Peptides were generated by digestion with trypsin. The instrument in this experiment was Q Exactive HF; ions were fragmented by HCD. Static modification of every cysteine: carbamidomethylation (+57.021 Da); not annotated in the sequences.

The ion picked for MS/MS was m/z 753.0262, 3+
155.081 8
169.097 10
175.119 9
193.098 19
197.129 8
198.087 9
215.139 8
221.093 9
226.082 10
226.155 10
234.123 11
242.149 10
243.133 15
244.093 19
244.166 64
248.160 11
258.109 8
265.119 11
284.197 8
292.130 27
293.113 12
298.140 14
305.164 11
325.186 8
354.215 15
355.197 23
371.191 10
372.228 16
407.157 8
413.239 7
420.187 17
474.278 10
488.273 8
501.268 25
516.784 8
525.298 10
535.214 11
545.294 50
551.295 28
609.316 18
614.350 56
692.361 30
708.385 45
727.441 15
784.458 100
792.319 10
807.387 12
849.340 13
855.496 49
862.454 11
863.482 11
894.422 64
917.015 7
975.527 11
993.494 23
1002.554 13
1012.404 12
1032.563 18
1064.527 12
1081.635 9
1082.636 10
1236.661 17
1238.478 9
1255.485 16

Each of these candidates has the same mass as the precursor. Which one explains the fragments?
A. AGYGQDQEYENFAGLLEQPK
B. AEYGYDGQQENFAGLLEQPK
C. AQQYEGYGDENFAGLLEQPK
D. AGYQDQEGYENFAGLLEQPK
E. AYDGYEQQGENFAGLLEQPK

The answer is AGYQDQEGYENFAGLLEQPK, option D. Counting the matched b and y ions gives 12 for A, 10 for B, 10 for C, 15 for D and 11 for E.

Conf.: fairly high, 90%
Explained peaks: y2 (244.166); y3 (372.228); y4 (501.268); y5 (614.350); y6 (727.441); y7 (784.458); y8 (855.496); y9 (1002.554); b3 (292.130); b4 (420.187); b5 (535.214); b7 (792.319); b8 (849.340); b9 (1012.404); b11 (1255.485); y2-18 (226.155); y3-18 (354.215); y3-17 (355.197); b11-17 (1238.478); internal GY-28 (193.098); internal LE-28 (215.139); internal GY (221.093); internal AGL (242.149); internal LE (243.133); internal QD (244.093); internal QE (258.109); internal YE-28 (265.119); internal GLL (284.197); internal YE (293.113); internal LEQ (371.191); internal YQD (407.157); internal GLLE (413.239)